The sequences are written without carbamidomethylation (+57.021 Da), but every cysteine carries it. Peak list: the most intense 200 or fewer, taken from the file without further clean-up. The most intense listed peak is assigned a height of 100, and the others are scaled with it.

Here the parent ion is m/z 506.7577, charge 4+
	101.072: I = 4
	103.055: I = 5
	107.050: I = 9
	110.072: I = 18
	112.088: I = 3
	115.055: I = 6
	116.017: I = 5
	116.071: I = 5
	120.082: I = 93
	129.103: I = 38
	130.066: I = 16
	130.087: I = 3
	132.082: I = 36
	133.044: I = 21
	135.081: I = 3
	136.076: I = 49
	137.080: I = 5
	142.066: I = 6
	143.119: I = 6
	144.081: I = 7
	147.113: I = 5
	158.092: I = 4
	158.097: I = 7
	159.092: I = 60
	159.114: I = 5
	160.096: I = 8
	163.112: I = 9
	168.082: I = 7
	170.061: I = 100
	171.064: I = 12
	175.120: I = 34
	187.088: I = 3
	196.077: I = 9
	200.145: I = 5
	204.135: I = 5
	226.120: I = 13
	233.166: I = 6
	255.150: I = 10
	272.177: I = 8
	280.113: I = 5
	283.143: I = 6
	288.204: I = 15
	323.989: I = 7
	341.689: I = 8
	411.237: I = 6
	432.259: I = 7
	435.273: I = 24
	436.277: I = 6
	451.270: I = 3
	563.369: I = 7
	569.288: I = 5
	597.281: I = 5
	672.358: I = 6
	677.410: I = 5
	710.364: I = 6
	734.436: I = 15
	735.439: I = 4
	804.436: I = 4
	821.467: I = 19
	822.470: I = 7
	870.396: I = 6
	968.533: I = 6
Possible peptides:
#1 WLNRYYCFSGNKFLR [confident]
Precursor mass error: +6.4 ppm | Explained intensity: 49% | Bond coverage: 8 of 14 | Protein: Hemopexin (HPX, F6X1I8) | Residues: 196-210 | Species: Equus caballus | Observed mass: 2023.002 Da | Order not fixed by the main ion series: W1-C7
Annotation: 120.082 is Imm-F, 159.092 is Imm-W, 136.076 is Imm-Y, 175.120 is y1, 435.273 is y3, 133.044 is Imm-C(cam), 821.467 is y7, 734.436 is y6, 288.204 is y2, 272.177 is a2, 160.096 is Imm-W isotope, 822.470 is y7 isotope, 563.369 is y4, 411.237 is y7 2+, 968.533 is y8, 436.277 is y3 isotope, 597.281 is internal-NRYY, 677.410 is y5, 137.080 is Imm-Y isotope, 735.439 is y6 isotope, 804.436 is y7-NH3, 158.092 is y1-NH3, 112.088 is Imm-R-NH3

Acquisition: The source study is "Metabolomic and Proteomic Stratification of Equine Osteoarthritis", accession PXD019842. Sampled organism(s): Equus caballus. Experimental condition: material: synovial fluid; extract: native (no depletion). The protease used was trypsin. The spectra were recorded on Q Exactive.